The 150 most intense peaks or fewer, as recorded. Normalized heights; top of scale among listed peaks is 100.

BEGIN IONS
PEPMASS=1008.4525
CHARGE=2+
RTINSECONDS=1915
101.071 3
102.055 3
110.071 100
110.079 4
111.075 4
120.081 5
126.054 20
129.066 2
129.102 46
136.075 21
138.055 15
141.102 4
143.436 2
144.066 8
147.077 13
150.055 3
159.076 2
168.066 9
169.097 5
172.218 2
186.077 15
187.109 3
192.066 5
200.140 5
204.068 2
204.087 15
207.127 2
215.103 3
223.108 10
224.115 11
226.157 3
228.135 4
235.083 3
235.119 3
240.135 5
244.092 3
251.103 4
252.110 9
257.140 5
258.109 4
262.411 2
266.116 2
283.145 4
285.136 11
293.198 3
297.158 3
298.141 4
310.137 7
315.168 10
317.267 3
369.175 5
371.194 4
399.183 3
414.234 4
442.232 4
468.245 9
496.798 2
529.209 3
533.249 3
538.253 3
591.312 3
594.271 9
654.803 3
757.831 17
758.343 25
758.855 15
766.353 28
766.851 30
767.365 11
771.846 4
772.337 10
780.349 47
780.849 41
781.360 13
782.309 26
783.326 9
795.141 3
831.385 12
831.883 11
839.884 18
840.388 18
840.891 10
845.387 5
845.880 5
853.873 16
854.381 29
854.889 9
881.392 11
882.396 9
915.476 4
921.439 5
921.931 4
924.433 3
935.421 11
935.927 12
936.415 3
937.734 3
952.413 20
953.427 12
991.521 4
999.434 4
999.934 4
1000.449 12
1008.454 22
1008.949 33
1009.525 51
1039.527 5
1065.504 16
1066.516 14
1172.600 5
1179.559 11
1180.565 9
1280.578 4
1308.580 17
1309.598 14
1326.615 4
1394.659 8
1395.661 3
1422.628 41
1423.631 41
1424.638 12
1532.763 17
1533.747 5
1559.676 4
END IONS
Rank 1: SYMREDVALNENHFYQ
Confidence: very high, 99%
PTMs: none
Elemental formula: C88H126N24O29S
Calculated mass: 2014.8843 Da
Mass error: +3.0 ppm
Share of listed intensity explained: 52%
Peak annotations: 110.07 [immonium H], 780.35 [b13^2], 1422.63 [b12], 1423.63 [b12+i], 780.85 [b13^2+i], 1008.95 [p^2+i], 854.38 [b14^2+i], 782.31 [b6], 1008.45 [p^2], 136.08 [immonium Y], 952.41 [b8], 1308.58 [b11], 1065.50 [b9], 853.87 [b14^2], 1066.52 [b9+i], 147.08 [y1], 935.93 [b15^2+i], 1424.64 [b12+2i], 1179.56 [b10], 285.14 [int HF], 224.12 [int NH-CO], 935.42 [b15^2], 881.39 [b7], 223.11 [a2], 854.89 [b14^2+2i], 594.27 [y4], 252.11 [int NH], 882.40 [b7+i], 1180.57 [b10+i], 310.14 [y2], 200.14 [int LN-CO], 845.39 [b14-NH3^2], 257.14 [int HF-CO], 120.08 [immonium F], 251.10 [b2], 999.93 [p-H2O^2+i], 111.08 [immonium H+i], 771.85 [b13-NH3^2], 228.14 [int LN], 999.43 [p-H2O^2], 1559.68 [b13], 101.07 [immonium Q], 654.80 [b11^2], 244.09 [int NE], 538.25 [b4], 533.25 [b9^2], 102.06 [immonium E], 187.11 [int DV-CO], 215.10 [int DV], 129.07 [y1-H2O]

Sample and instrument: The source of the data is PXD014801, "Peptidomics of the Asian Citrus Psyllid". Sampled organism(s): Diaphorina citri. Which protease was used? None; the peptides were measured undigested. The peptides were measured on Orbitrap Fusion Lumos.